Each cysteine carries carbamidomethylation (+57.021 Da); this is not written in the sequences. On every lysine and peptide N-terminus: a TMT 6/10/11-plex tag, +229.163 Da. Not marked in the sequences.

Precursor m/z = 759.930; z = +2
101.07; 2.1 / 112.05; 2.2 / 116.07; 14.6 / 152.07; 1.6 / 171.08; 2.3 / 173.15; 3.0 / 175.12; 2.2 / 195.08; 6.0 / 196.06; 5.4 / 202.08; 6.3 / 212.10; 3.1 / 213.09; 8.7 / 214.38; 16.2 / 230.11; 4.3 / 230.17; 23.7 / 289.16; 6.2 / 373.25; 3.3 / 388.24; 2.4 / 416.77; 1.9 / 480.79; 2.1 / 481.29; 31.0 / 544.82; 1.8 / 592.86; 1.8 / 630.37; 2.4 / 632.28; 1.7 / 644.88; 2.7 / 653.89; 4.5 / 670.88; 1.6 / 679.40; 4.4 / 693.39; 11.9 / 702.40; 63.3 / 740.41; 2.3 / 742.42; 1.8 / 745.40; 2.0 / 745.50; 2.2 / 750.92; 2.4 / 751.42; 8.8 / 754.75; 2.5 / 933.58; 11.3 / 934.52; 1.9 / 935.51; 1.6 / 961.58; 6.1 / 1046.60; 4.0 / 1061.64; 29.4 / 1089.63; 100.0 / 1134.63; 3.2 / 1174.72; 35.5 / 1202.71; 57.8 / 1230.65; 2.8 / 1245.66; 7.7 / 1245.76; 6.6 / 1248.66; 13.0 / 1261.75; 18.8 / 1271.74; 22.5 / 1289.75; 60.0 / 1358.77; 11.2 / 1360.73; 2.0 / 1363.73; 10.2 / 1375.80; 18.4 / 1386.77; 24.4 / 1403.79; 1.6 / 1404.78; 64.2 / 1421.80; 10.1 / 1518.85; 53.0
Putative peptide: GTKSEQLSNP (firm)
Modified residues: only the fixed ones; Chemical formula: C59[13C]8H113N15[15N]2O22; Theoretical neutral mass: 1517.8455 Da; Explained intensity: 74%; Protein: Histone deacetylase 2 (HDAC2, Q92769); Protein's organism: Homo sapiens; Neutral mass: 1517.845 Da
Ions assigned:
101.07; 2.1 imm(Q) / 112.05; 2.2 unknown / 116.07; 14.6 y1 / 152.07; 1.6 unknown / 171.08; 2.3 unknown / 173.15; 3.0 unknown / 175.12; 2.2 unknown / 195.08; 6.0 unknown / 196.06; 5.4 unknown / 202.08; 6.3 internal-SN / 212.10; 3.1 y2-H2O / 213.09; 8.7 y2-NH3 / 214.38; 16.2 unknown / 230.11; 4.3 y2 / 230.17; 23.7 intact tag / 289.16; 6.2 unknown / 373.25; 3.3 unknown / 388.24; 2.4 b2 / 416.77; 1.9 unknown / 480.79; 2.1 unknown / 481.29; 31.0 b5^2+ / 544.82; 1.8 unknown / 592.86; 1.8 b7-H2O^2+ / 630.37; 2.4 unknown / 632.28; 1.7 unknown / 644.88; 2.7 unknown / 653.89; 4.5 unknown / 670.88; 1.6 unknown / 679.40; 4.4 unknown / 693.39; 11.9 b9-H2O^2+ / 702.40; 63.3 b9^2+ / 740.41; 2.3 unknown / 742.42; 1.8 unknown / 745.40; 2.0 unknown / 745.50; 2.2 b3 / 750.92; 2.4 parent-H2O^2+ / 751.42; 8.8 parent-NH3^2+ / 754.75; 2.5 unknown / 933.58; 11.3 a5 / 934.52; 1.9 unknown / 935.51; 1.6 unknown / 961.58; 6.1 b5 / 1046.60; 4.0 unknown / 1061.64; 29.4 a6 / 1089.63; 100.0 b6 / 1134.63; 3.2 unknown / 1174.72; 35.5 a7 / 1202.71; 57.8 b7 / 1230.65; 2.8 unknown / 1245.66; 7.7 unknown / 1245.76; 6.6 unknown / 1248.66; 13.0 unknown / 1261.75; 18.8 a8 / 1271.74; 22.5 b8-H2O / 1289.75; 60.0 b8 / 1358.77; 11.2 unknown / 1360.73; 2.0 unknown / 1363.73; 10.2 unknown / 1375.80; 18.4 a9 / 1386.77; 24.4 b9-NH3 / 1403.79; 1.6 b9 / 1404.78; 64.2 unknown / 1421.80; 10.1 unknown / 1518.85; 53.0 parent

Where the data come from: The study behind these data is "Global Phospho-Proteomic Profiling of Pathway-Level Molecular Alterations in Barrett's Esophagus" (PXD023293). The sample under study is from Homo sapiens. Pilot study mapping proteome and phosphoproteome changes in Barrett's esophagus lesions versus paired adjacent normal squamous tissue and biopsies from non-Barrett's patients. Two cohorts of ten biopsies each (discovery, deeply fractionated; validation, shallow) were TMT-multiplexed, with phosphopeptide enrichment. Experimental condition: material: esophageal biopsy; multiplexed: Barrett's esophagus, paired adjacent normal and non-Barrett's control biopsies. Digested with trypsin. Analysis was carried out on Q Exactive HF-X. Fragments with a clear isotope pattern were recalculated as singly charged ions.